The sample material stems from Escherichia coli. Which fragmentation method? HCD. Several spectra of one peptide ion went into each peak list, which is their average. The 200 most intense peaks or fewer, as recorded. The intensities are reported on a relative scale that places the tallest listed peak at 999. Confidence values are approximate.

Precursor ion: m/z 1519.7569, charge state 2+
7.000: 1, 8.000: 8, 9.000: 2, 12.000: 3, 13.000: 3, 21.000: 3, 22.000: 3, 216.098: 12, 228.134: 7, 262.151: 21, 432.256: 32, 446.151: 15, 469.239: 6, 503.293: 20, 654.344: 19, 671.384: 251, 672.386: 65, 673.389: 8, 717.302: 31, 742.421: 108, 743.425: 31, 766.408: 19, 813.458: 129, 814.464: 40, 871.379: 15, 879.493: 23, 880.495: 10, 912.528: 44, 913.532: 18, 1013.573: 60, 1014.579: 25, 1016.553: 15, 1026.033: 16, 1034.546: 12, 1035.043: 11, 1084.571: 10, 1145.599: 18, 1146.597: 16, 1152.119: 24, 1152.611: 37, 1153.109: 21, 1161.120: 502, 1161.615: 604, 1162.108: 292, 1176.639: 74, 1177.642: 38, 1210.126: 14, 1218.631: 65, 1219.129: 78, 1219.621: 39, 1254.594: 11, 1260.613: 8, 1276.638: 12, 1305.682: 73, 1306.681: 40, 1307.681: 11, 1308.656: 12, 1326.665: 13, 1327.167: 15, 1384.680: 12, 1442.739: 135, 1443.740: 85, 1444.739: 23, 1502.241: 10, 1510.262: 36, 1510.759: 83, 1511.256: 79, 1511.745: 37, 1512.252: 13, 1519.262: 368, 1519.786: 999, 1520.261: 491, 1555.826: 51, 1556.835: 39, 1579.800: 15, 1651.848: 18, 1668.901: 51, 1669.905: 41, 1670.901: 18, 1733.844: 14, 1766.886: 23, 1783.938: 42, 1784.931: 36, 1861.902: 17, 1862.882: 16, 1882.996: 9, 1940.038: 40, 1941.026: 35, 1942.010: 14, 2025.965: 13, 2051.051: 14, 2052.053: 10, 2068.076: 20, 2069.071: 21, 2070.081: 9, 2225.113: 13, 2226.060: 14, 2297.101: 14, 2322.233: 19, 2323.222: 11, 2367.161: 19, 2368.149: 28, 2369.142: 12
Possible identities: {"ASIN(deam)TDDPGVQGVDIIHEYTVAAPAAGLSR": 0.98}
Formula: C131H208N36O47
Intensity explained: 62%
Cleavages seen: 20 of 29
Residues whose order the peaks leave open: A1-N4, T5-D6, P8-V10, P24-A25, G27-L28, S29-R30
Fragment assignments: y2 at 262.151, y4 at 432.256, y5 at 503.293, y7 at 671.384, y8 at 742.421, y9 at 813.458, y10 at 912.528, y11 at 1013.573, y12 at 1176.639, y13 at 1305.682, y14 at 1442.739, y15 at 1555.826, y16 at 1668.901, y17 at 1783.938, y18 at 1882.996, y19 at 1940.038, y20 at 2068.076, y20 2+ at 1034.546, y23 2+ at 1161.120, y24 2+ at 1218.631, y26 2+ at 1326.665, b17 at 1733.844, b18 at 1862.882, b21 at 2226.060, b22 at 2297.101, y20-NH3 at 2051.051, y20-NH3 2+ at 1026.033, y23-H2O 2+ at 1152.119, y23-NH3 2+ at 1152.611, y24-NH3 2+ at 1210.126, precursor-H2O 2+ at 1510.759, internal VQ at 228.134, y7 iso1 at 672.386, y7 iso2 at 673.389, y8 iso1 at 743.425, y9 iso1 at 814.464, y10 iso1 at 913.532, y11 iso1 at 1014.579, y20 2+ iso1 at 1035.043, y23-NH3 2+ iso1 at 1153.109, y23 2+ iso1 at 1161.615, y23 2+ iso2 at 1162.108, y12 iso1 at 1177.642, y24 2+ iso1 at 1219.129, y24 2+ iso2 at 1219.621, y13 iso1 at 1306.681, y13 iso2 at 1307.681, y26 2+ iso1 at 1327.167, y14 iso1 at 1443.740, y14 iso2 at 1444.739, precursor-H2O 2+ iso1 at 1511.256, precursor-H2O 2+ iso2 at 1511.745, precursor-H2O 2+ iso3 at 1512.252, y15 iso1 at 1556.835, y16 iso1 at 1669.905, y16 iso2 at 1670.901, y17 iso1 at 1784.931, y19 iso1 at 1941.026, y19 iso2 at 1942.010, y20-NH3 iso1 at 2052.053, y20 iso1 at 2069.071, y20 iso2 at 2070.081